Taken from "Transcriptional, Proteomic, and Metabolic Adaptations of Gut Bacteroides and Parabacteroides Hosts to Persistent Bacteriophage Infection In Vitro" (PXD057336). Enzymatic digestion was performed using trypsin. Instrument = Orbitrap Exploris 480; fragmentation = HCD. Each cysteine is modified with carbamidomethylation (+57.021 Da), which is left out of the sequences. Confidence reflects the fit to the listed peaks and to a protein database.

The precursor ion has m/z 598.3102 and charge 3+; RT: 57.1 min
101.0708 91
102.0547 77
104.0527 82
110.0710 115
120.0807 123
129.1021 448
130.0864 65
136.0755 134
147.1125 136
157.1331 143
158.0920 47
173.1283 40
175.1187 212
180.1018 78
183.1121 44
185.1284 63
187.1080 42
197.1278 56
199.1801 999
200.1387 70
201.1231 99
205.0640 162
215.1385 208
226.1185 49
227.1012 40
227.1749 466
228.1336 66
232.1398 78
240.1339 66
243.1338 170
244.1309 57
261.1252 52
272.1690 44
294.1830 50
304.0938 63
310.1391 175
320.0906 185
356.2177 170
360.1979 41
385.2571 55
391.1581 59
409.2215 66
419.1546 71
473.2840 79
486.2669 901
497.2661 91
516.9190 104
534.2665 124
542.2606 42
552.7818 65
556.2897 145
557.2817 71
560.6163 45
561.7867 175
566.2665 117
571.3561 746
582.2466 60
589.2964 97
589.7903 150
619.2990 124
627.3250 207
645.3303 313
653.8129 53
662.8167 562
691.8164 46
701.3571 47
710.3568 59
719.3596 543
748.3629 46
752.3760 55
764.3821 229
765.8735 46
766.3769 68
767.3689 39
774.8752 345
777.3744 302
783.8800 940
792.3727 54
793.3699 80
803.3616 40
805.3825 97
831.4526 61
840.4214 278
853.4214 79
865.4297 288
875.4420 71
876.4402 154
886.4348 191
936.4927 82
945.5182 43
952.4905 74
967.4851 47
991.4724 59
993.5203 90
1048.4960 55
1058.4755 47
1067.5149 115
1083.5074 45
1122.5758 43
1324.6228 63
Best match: LLELSDEKTHAFYAR
Confidence: very high, 99%
Mods: none
Elemental formula: C81H125N21O25
Monoisotopic mass: 1791.9155 Da
Mass error: -3.8 ppm
Explained intensity: 50%
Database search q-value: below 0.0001
Observed mass: 1791.909 Da
Order taken from the database: Y13-A14
Peak assignments: y1 at 175.12, y3 at 409.22, y4 at 556.29, y5 at 627.33, y6 at 764.38, y7 at 865.43, y8 at 993.52, y8++ at 497.27, y9 at 1122.58, y9++ at 561.79, y10++ at 619.30, y11 at 1324.62, y11++ at 662.82, y12++ at 719.36, y13++ at 783.88, y14++ at 840.42, y14+++ at 560.62, b2 at 227.17, b3 at 356.22, y1-NH3 at 158.09, y9-H2O++ at 552.78, y11-H2O++ at 653.81, y12-H2O++ at 710.36, y13-H2O++ at 774.88, b13-NH3++ at 765.87, a2 at 199.18, LS-CO internal at 173.13, LS-H2O internal at 183.11, LS internal at 201.12, LE-CO internal at 215.14, LE internal at 243.13, Imm-E at 102.05, Imm-H at 110.07, Imm-F at 120.08, Imm-Y at 136.08, b13-NH3++ iso1 at 766.38
Probably co-isolated: M[+15.9949]GDVMGDLQGR (2+, m/z 597.76): b2 at 205.06, y2 at 232.14, b3 at 320.09, y3 at 360.20, y4 at 473.28, y6 at 645.33, y8 at 875.44